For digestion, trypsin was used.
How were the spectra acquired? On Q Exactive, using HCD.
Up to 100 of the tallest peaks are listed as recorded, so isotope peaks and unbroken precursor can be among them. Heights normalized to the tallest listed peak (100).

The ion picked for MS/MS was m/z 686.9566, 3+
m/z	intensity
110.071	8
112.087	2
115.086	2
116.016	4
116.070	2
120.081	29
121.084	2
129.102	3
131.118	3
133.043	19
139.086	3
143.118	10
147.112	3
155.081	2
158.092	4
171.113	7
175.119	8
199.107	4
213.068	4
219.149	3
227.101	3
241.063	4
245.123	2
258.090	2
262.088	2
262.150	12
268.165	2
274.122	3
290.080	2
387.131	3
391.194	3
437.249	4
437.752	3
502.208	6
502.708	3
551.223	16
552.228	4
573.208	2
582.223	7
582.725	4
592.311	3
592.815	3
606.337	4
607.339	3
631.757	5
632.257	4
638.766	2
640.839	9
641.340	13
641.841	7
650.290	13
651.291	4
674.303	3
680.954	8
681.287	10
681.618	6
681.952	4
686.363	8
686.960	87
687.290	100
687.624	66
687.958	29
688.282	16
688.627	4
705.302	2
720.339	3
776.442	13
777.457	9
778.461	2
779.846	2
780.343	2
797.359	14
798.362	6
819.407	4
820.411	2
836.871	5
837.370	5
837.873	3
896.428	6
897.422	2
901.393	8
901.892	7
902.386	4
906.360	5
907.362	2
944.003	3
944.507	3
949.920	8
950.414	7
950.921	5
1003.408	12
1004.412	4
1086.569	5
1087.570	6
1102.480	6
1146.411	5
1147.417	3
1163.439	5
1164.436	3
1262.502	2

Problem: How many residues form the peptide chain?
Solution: Residue count: 16.

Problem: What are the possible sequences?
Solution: C(cam)PENFRDEDVFVC(cam)ESR, firm, 99%

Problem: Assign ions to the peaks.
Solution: 112.09 is Imm-R-17 | 120.08 is Imm-F | 121.08 is Imm-F 13C | 133.04 is a1 | 158.09 is y1-17 | 175.12 is y1 | 199.11 is internal PE-28 | 227.10 is internal PE | 245.12 is y2-17 | 258.09 is b2 | 262.15 is y2 | 290.08 is internal C(cam)E | 387.13 is b3 | 391.19 is y3 | 551.22 is y4 | 552.23 is y4 13C | 582.22 is b9^2 | 582.73 is b9^2 13C | 631.76 is b10^2 | 632.26 is b10^2 13C | 650.29 is y5 | 651.29 is y5 13C | 680.95 is p-18^3 | 681.29 is p-18^3 13C | 681.62 is p-18^3 13C2 | 681.95 is p-18^3 13C3 | 686.96 is p^3 | 687.29 is p^3 13C | 687.62 is p^3 13C2 | 687.96 is p^3 13C3 | 779.85 is y12^2 | 780.34 is y12^2 13C | 797.36 is y6 | 798.36 is y6 13C | 836.87 is y13^2 | 837.37 is y13^2 13C | 837.87 is y13^2 13C2 | 896.43 is y7 | 901.39 is y14^2 | 901.89 is y14^2 13C | 902.39 is y14^2 13C2 | 949.92 is y15^2 | 950.41 is y15^2 13C | 950.92 is y15^2 13C2 | 1146.41 is b9-17 | 1147.42 is b9-17 13C | 1163.44 is b9 | 1164.44 is b9 13C | 1262.50 is b10